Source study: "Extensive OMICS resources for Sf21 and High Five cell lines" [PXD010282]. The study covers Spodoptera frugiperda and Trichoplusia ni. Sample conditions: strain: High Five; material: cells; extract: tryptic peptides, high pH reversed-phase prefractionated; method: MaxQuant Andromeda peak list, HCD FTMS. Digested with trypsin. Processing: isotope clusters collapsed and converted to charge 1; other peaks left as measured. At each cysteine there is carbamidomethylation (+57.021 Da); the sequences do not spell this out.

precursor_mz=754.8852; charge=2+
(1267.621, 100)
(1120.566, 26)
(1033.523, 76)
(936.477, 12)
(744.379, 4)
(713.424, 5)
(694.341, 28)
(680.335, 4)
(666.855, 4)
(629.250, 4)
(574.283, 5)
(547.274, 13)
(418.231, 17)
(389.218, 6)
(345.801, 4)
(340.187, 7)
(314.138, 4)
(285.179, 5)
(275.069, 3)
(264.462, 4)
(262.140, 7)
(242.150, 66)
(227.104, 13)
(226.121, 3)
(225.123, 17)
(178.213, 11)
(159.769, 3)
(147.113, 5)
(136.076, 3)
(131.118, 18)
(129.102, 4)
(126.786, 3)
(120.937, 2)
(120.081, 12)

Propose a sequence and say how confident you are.
1. IQFSPEIFEGVDK 0.99

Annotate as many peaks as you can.
F immonium at 120.081; y1-H2O at 129.102; y1 at 147.113; b2-NH3 at 225.123; int PE at 227.104; b2 at 242.150; y2 at 262.140; int PEI at 340.187; b3 at 389.218; y4 at 418.231; y5 at 547.274; y6 at 694.341; y8 at 936.477; y9 at 1033.523; y10 at 1120.566; y11 at 1267.621

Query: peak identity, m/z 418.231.
The peak at m/z 418.231 is assigned to y4, which represents the last 4 residues (GVDK), charge 1+.

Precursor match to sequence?
The m/z should be 754.8852 in theory, so the error is 0.0 ppm.

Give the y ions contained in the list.
y1, y2, y4, y5, y6, y8, y9, y10 and y11.